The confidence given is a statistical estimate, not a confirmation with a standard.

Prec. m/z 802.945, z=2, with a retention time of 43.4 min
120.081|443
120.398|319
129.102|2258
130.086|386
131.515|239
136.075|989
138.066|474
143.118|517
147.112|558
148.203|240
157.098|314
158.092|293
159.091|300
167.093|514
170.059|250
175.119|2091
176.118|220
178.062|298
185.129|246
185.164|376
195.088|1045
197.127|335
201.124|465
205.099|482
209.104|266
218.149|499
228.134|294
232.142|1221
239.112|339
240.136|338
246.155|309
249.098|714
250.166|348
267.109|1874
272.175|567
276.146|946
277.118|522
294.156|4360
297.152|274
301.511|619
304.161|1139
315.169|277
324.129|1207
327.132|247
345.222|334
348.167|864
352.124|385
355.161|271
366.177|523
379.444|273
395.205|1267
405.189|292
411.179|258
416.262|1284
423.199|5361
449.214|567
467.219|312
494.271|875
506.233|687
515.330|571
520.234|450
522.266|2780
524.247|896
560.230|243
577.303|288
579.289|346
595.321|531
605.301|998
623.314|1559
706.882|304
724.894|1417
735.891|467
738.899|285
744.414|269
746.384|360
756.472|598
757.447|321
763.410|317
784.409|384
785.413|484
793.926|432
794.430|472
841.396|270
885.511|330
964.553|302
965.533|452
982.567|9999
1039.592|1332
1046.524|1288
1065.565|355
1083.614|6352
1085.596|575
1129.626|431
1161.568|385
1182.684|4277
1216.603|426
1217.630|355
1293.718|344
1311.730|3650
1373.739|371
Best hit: VGHEVTPEQLVAIGR, 99%
PTMs: none
Formula: C70H117N21O22
Intensity explained: 72%
Backbone bonds with an ion: 12 of 14
Measured neutral mass: 1603.875 Da
Residues whose order the peaks leave open: V1-G2, Q9-L10
Labelled peaks:
  129.10 a(2)
  157.10 b(2)
  158.09 y(1)-NH3
  167.09 internal GH-CO
  175.12 y(1)
  185.13 internal AI
  195.09 internal GH
  201.12 internal VT
  232.14 y(2)
  239.11 internal HE-CO
  249.10 internal HE-H2O
  267.11 internal HE
  276.15 b(3)-H2O
  294.16 b(3)
  324.13 internal GHE
  345.22 y(3)
  348.17 internal HEV-H2O
  355.16 internal PEQ
  366.18 internal HEV
  395.21 a(4)
  405.19 b(4)-H2O
  416.26 y(4)
  423.20 b(4)
  494.27 a(5)
  515.33 y(5)
  522.27 b(5)
  595.32 a(6)
  605.30 b(6)-H2O
  623.31 b(6)
  706.88 b(14)-H2O++
  724.89 y(13)++
  756.47 y(7)
  794.43 p-NH3++
  885.51 y(8)
  964.55 y(9)-H2O
  965.53 y(9)-NH3
  982.57 y(9)
  1083.61 y(10)
  1182.68 y(11)
  1293.72 y(12)-H2O
  1311.73 y(12)
  1373.74 b(13)

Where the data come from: Origin (species): Streptomyces peucetius subsp. caesius. Digestion: trypsin. Peptides were fragmented with HCD and the spectra were recorded on Q Exactive HF.